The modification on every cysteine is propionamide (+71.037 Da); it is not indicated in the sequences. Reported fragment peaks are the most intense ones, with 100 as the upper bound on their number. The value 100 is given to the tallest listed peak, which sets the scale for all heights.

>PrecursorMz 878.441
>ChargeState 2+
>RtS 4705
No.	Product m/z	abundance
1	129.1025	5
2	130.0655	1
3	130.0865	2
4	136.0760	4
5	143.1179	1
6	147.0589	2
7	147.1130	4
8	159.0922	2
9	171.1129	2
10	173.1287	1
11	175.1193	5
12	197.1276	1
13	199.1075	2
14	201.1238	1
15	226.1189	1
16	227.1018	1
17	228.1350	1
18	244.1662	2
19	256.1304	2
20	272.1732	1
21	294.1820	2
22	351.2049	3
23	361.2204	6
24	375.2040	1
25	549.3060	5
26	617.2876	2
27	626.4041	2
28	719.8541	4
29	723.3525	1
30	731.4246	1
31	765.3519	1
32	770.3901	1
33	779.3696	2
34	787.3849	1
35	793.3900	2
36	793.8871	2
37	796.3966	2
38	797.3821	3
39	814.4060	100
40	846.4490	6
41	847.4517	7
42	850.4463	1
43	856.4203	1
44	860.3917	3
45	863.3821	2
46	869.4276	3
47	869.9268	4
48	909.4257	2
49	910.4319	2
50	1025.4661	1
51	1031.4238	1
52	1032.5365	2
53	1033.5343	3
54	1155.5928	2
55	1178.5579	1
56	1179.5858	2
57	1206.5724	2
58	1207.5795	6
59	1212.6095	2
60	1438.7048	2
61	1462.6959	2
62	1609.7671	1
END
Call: RSIQFVDWCPTGFK with an M+1 precursor, probability 90%
Theoretical neutral mass: 1753.8610 Da | Matched intensity: 26% | Backbone bonds with an ion: 7 of 13 | Neutral mass: 1754.867 Da (M+1 peak)
Labelled peaks: b7 isotope at 847.4517, b7 at 846.4490, b9 isotope at 1207.5795, y1-H2O at 129.1025, y5 at 549.3060, parent-NH3 2+ isotope at 869.9268, y1 at 147.1130, b8 isotope at 1033.5343, y3 at 351.2049, parent-NH3 2+ at 869.4276, y7 isotope at 910.4319, b9 at 1206.5724, b8 at 1032.5365, y1-NH3 at 130.0865, immonium W at 159.0922, y2 at 294.1820, y7 at 909.4257, b6 at 731.4246, y6 at 723.3525

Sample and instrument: The sample was obtained from Homo sapiens. Cleaved with trypsin. Setup: Q Exactive HF, HCD.